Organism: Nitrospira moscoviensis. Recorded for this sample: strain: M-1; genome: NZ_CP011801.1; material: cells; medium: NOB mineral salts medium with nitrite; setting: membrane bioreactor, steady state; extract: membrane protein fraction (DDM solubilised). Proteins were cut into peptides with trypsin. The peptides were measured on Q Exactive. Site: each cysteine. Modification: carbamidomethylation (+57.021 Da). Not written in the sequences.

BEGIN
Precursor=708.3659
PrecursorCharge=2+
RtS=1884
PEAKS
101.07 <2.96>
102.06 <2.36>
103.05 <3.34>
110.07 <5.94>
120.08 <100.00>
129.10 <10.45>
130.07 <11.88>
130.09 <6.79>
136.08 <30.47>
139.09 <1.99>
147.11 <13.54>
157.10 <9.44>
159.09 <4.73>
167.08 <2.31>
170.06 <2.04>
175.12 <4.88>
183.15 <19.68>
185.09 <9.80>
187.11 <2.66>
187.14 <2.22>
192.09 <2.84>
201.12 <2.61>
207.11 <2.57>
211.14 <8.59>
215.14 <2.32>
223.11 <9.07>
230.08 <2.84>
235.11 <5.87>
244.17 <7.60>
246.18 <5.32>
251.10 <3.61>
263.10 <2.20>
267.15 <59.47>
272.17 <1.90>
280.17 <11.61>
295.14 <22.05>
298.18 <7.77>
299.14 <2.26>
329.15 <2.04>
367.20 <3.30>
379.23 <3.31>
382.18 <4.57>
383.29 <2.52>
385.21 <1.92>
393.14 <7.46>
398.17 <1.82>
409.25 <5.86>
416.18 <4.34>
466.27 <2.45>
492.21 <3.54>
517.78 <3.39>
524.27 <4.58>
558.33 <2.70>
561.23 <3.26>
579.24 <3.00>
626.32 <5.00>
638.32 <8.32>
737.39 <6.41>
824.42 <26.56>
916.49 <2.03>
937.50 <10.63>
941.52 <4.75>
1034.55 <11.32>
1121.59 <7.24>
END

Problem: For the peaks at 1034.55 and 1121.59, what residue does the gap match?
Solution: The observed gap, 87.04, agrees with the residue mass of serine (S), 87.03.

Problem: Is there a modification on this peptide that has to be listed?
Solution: No modification to report.

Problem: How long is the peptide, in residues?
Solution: Residue count: 12.

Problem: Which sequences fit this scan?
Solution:
  FFSPLSVNDYVK 99%

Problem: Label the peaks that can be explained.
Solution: 147.11: y1, 246.18: y2, 409.25: y3, 524.27: y4, 638.32: y5, 737.39: y6, 824.42: y7, 937.50: y8, 1034.55: y9, 517.78: y9^2+, 1121.59: y10, 295.14: b2, 382.18: b3, 129.10: y1-18, 130.09: y1-17, 626.32: y11-17^2+, 267.15: a2, 157.10: internal SP-28, 167.08: internal SP-18, 183.15: internal PL-28, 185.09: internal SP, 187.11: internal SV, 201.12: internal LS, 207.11: internal FS-28, 211.14: internal PL, 230.08: internal ND, 235.11: internal FS, 280.17: internal SPL-18, 298.18: internal SPL, 329.15: internal VND, 385.21: internal SPLS, 393.14: internal NDY, 416.18: internal SVND, 492.21: internal VNDY, 120.08: Imm-F, 136.08: Imm-Y

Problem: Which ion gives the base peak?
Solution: The ion observed at m/z 120.08 is Imm-F. It represents the immonium ion of phenylalanine.